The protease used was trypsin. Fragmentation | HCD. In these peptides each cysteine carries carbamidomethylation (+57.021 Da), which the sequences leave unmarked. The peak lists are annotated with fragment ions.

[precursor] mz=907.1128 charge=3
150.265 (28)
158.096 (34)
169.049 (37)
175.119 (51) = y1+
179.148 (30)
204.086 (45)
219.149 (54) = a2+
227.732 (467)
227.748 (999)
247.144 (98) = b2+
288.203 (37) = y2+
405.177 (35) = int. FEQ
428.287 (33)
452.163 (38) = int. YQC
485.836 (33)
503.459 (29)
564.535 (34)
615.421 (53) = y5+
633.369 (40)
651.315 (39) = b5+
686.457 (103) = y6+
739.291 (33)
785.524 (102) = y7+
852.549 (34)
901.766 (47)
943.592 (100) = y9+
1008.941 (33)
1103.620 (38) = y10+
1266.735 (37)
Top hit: VFFEQGTYQCLENCGTVALTIIR - fairly high
Modifications: only the fixed ones | Matched intensity: 27% | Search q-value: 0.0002 | Residues the ladder does not order: V1-F2, F3-Q5, G6-N13, G15-T16, L19-I21